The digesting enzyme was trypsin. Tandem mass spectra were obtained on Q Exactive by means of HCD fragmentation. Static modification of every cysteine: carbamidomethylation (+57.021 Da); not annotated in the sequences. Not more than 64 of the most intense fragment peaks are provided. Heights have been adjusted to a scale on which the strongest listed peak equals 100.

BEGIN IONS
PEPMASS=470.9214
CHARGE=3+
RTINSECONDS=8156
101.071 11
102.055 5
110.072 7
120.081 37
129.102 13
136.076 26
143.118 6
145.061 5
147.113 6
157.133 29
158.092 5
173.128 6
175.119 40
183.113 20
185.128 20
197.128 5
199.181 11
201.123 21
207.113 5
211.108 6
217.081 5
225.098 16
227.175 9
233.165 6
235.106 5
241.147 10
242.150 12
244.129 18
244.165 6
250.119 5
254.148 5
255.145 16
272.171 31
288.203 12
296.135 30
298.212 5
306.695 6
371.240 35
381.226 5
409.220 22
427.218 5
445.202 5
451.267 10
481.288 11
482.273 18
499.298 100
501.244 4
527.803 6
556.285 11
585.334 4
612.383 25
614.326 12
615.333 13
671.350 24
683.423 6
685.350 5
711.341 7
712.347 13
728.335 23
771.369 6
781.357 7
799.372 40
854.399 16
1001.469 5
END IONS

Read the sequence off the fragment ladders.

Precursor at m/z 470.9214 and 3+, hence neutral mass 1409.742 Da.

y series, read from the C-terminus, starting from water plus a proton (19.018):
y1 175.119: +156.101 = R
y2 272.171: +97.052 = P
y3 371.240: +99.069 = V
y4 499.298: +128.058 = Q
y5 612.383: +113.085 = L/I
y6 683.423: +71.040 = A
Intact peptide (MH+) less the final y ion: 727.33 = a gap (residues unknown)

b series, read from the N-terminus, beginning at a proton (1.007):
b2 225.098: +224.091 = a gap (could be H + S, in either order)
b3 296.135: +71.037 = A
b4 409.220: +113.085 = L/I
b5 556.285: +147.065 = F
b7 728.335: +172.050 = a gap (could be D + G, in either order)
b8 799.372: +71.037 = A

What the steps support is <224.091>ALF<172.050>ALQVPR; they leave the rest open. Mass does not tell L from I, so L stands for either.

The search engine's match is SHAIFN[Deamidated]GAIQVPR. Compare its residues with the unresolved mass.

The gap of 224.091 is SH, calculated 224.091.
The gap of 172.050 is N[Deamidated]G, calculated 172.048.
Peptide mass: 1409.742 Da (calculated).

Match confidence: probable
Labelled peaks:
  101.07 imm Q
  110.07 imm H
  120.08 imm F
  157.13 internal AI-CO
  158.09 y1-NH3+
  175.12 y1+
  185.13 internal AI
  197.13 internal VP
  225.10 b2+
  242.15 internal IQ
  255.15 y2-NH3+
  272.17 y2+
  296.14 b3+
  306.70 y5++
  371.24 y3+
  381.23 a4+
  409.22 b4+
  481.29 y4-H2O+
  482.27 y4-NH3+
  499.30 y4+
  556.29 b5+
  612.38 y5+
  683.42 y6+
  728.34 b7+
  781.36 b8-H2O+
  799.37 b8+